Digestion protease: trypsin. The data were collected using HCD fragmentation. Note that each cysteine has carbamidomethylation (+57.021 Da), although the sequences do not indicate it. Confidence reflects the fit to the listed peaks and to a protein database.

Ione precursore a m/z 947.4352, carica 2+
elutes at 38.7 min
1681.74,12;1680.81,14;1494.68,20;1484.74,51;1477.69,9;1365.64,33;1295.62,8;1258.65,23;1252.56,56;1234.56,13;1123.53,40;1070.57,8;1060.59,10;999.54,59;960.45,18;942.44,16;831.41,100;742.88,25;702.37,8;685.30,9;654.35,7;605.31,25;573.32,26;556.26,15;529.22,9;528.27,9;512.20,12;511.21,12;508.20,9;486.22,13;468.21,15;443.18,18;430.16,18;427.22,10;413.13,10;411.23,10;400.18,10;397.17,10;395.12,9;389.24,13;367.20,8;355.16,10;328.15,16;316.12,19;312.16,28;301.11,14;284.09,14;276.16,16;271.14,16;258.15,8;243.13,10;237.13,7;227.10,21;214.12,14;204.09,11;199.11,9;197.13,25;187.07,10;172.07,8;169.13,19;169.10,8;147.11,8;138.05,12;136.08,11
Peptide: VNGEEIEYQ[+0.9840]PESEIEK (0.99)
Modifications: deamidation on Q9; Molecular formula: C81H124N18O34; Theoretical neutral mass: 1892.8527 Da; Precursor mass error: +1.6 ppm; Intensity explained: 54%; Bonds covered: 12 of 15; Neutral mass: 1892.856 Da; Stretches of unproven order: V1-N2, P10-E11, S12-E13
Annotation: {"147.11": "y1+", "276.16": "y2+", "389.24": "y3+", "605.31": "y5+", "831.41": "y7+", "960.45": "y8+", "1123.53": "y9+", "1252.56": "y10+", "1365.64": "y11+", "1494.68": "y12+", "214.12": "b2+", "271.14": "b3+", "400.18": "b4+", "529.22": "b5+", "258.15": "y2-H2O+", "942.44": "y8-H2O+", "1234.56": "y10-H2O+", "511.21": "b5-H2O+", "512.20": "b5-NH3+", "172.07": "internal NG", "187.07": "internal GE", "199.11": "internal Q[+0.9840]P-CO", "227.10": "internal Q[+0.9840]P", "243.13": "internal EI", "301.11": "internal NGE", "316.12": "internal GEE", "430.16": "internal NGEE", "443.18": "internal Q[+0.9840]PES", "556.26": "internal PESEI", "685.30": "internal PESEIE", "136.08": "imm. Y"}